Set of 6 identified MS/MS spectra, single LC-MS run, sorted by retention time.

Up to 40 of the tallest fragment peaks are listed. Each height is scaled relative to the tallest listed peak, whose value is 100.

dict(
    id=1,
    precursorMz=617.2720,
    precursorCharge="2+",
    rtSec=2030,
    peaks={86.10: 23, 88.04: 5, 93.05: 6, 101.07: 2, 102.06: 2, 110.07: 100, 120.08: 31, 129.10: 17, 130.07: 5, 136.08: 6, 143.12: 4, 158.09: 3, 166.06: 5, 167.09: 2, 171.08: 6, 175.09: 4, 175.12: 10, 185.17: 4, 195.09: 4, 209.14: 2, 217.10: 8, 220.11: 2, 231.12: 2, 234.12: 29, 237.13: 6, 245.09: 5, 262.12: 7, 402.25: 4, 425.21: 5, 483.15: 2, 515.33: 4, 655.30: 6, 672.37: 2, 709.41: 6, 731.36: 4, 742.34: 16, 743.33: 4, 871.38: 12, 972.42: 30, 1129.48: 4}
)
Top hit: NFTESTESYR [99%]
What each peak is: 102.06 = imm E, 120.08 = imm F, 136.08 = imm Y, 158.09 = y1-NH3, 175.12 = y1, 234.12 = a2, 245.09 = b2-NH3, 262.12 = b2, 425.21 = y3, 655.30 = y5, 742.34 = y6, 871.38 = y7, 972.42 = y8

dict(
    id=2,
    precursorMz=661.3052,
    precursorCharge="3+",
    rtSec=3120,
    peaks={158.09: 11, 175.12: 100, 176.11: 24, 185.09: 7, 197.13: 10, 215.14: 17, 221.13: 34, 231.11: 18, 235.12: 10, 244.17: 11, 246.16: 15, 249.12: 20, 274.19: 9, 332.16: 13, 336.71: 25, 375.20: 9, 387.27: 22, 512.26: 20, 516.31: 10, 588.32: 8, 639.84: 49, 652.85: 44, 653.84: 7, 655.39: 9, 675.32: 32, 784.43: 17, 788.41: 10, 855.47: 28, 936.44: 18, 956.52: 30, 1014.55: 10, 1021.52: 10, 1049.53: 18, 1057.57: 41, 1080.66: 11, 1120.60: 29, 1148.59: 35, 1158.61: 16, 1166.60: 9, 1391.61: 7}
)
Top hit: EINPHWDGNMLYHEAR [90%]
What each peak is: 158.09 = y1-NH3, 175.12 = y1, 215.14 = a2, 246.16 = y2, 375.20 = y3, 512.26 = y4, 675.32 = y5, 788.41 = y6, 1391.61 = y11

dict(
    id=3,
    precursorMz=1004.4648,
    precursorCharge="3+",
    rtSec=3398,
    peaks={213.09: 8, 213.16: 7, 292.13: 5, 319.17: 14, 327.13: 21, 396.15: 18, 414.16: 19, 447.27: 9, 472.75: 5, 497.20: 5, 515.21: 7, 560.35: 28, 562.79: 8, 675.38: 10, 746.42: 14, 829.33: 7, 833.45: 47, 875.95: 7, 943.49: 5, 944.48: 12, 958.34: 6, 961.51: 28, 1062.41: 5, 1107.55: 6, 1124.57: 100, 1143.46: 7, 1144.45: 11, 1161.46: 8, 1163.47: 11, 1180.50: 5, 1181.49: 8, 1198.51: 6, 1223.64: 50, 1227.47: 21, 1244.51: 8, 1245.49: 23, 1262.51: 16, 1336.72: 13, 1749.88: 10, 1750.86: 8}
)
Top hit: QDGGGEHM[+15.9949]FSVTPDNSLVYQSADLKGSR [90%]
What each peak is: 213.09 = int(PD), 213.16 = int(LV), 292.13 = int(YQ), 319.17 = y3, 327.13 = int(PDN), 414.16 = int(PDNS), 447.27 = y4, 472.75 = y9-NH3 2+, 560.35 = y5, 562.79 = y10 2+, 675.38 = y6, 746.42 = y7, 829.33 = b16-H2O 2+, 833.45 = y8, 943.49 = y9-H2O, 944.48 = y9-NH3, 958.34 = b9-NH3, 961.51 = y9, 1124.57 = y10, 1143.46 = b11-H2O, 1144.45 = b11-NH3, 1161.46 = b11, 1198.51 = b12-CH4SO, 1223.64 = y11, 1244.51 = b12-H2O, 1245.49 = b12-NH3, 1262.51 = b12, 1336.72 = y12, 1749.88 = y16

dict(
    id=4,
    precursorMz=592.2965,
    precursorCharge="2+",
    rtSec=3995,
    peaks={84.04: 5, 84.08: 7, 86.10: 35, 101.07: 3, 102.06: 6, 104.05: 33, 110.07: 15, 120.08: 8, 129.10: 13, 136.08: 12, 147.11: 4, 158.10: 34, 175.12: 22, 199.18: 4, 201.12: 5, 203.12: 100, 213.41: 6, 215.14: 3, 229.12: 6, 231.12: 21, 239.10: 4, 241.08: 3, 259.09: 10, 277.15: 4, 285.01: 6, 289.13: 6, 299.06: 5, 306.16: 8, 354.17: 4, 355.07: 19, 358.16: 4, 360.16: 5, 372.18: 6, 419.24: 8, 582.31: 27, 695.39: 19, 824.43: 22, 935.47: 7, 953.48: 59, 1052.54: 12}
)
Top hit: MVEEIYLMR [99%]
What each peak is: 84.04 = imm E-H2O, 86.10 = imm L/I, 102.06 = imm E, 104.05 = imm M, 136.08 = imm Y, 175.12 = y1, 201.12 = int(VE-CO), 203.12 = a2, 229.12 = int(VE), 231.12 = b2, 241.08 = int(EE-H2O), 259.09 = int(EE), 277.15 = int(IY), 289.13 = y2-NH3, 306.16 = y2, 354.17 = int(EEI-H2O), 358.16 = int(VEE), 360.16 = b3, 372.18 = int(EEI), 419.24 = y3, 582.31 = y4, 695.39 = y5, 824.43 = y6, 935.47 = y7-H2O, 953.48 = y7, 1052.54 = y8

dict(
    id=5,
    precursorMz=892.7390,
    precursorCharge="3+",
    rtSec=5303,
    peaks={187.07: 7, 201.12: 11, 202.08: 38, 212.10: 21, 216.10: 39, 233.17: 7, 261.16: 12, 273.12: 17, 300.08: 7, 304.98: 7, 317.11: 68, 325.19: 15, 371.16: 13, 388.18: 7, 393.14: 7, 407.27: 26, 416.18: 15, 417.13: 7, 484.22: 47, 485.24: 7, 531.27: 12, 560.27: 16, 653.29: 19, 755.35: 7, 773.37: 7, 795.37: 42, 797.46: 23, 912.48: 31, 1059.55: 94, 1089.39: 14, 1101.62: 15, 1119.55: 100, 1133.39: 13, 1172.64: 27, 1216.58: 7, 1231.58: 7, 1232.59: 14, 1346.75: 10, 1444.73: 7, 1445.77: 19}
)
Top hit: SNDVDDADDGEVSNAIFDYNLFLK [90%]
What each peak is: 187.07 = int(DA), 202.08 = b2, 233.17 = int(IF-CO), 261.16 = int(IF), 273.12 = int(SNA), 300.08 = b3-NH3, 317.11 = b3, 388.18 = a4, 393.14 = int(DYN), 407.27 = y3, 416.18 = b4, 417.13 = int(DDAD), 797.46 = y6, 912.48 = y7, 1059.55 = y8, 1133.39 = b11, 1172.64 = y9, 1444.73 = y12

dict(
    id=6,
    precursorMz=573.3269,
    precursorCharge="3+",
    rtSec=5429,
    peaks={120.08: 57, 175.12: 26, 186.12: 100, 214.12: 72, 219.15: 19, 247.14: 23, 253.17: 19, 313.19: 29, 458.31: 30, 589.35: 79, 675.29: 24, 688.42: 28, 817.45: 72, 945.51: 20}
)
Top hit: NVVFISIQEVMVLAR [99%]
What each peak is: 120.08 = imm F, 175.12 = y1, 186.12 = a2, 214.12 = b2, 219.15 = int(VF-CO), 247.14 = int(VF), 313.19 = b3, 458.31 = y4, 589.35 = y5, 688.42 = y6, 817.45 = y7, 945.51 = y8

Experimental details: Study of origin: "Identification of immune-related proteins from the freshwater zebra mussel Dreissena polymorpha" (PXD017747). Sample source (organism): Dreissena polymorpha. The proteins had been digested by trypsin. Mass spectrometer: Q Exactive HF.